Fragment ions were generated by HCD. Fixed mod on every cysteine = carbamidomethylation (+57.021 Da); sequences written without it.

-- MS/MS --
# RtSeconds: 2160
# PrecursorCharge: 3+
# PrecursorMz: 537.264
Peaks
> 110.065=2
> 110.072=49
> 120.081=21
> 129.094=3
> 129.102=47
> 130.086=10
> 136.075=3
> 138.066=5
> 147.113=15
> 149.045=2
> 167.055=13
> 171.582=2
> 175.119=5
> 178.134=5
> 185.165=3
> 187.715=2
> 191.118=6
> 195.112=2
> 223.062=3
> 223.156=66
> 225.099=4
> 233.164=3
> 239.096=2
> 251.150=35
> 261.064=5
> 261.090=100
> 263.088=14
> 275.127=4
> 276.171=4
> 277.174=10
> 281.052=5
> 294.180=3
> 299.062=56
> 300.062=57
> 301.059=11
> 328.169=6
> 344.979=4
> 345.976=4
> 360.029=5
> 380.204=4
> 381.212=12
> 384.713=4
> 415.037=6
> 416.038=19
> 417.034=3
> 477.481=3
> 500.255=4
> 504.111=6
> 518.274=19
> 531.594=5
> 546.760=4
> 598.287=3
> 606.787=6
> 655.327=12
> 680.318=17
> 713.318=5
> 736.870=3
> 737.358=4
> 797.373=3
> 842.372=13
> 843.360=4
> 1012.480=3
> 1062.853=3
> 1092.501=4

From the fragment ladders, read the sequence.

The precursor appears at m/z 537.264 with charge 3+; its neutral mass is 1608.770 Da.

From the C-terminus, the y series, with water plus one proton (19.018) as its origin:
y1 147.113: +128.095 = K
y2 294.180: +147.067 = F
y3 381.212: +87.032 = S
y4 518.274: +137.062 = H
y5 655.327: +137.053 = H
y(n) 1012.480: +357.153 = an unassigned stretch
Taking the last y ion from MH+ leaves 597.30 = an unassigned stretch

We read the b series from the N-terminus, starting from a proton (1.007):
b2 251.150: +250.143 = a gap that fits H + L/I (order open)
b(n) 598.287: +347.137 = an unassigned stretch
b(n) 713.318: +115.031 = D
b(n) 842.372: +129.054 = perhaps E
b(n) 1092.501: +250.129 = a gap that fits H + L/I (order open)

The complement of y 655.327 lies 113.09 from b 842.372: L/I

Result: <250.143><347.137>D<129.054>LHHSFK, incomplete where a mass is shown. Mass does not tell L from I, so L stands for either.

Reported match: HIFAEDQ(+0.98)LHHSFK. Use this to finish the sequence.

- HI: calculated 250.143, observed 250.143
- FAE: calculated 347.148, observed 347.137
- Q(+0.98): calculated 129.043, observed 129.054
Total: 1608.768 Da calculated, 1608.770 Da from the precursor.

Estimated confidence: confident, 99%
Annotation:
110.072  imm H
120.081  imm F
129.102  y1-H2O
130.086  y1-NH3
147.113  y1
223.156  a2
225.099  int. HS
251.150  b2
275.127  int. HH
276.171  y2-H2O
294.180  y2
328.169  y5 2+
380.204  b3-H2O
381.212  y3
384.713  y6 2+
500.255  y4-H2O
518.274  y4
531.594  precursor-NH3 3+
546.760  b9 2+
598.287  b5
606.787  y10 2+
655.327  y5
680.318  y11 2+
713.318  b6
736.870  y12 2+
842.372  b7
1012.480  y8
1092.501  b9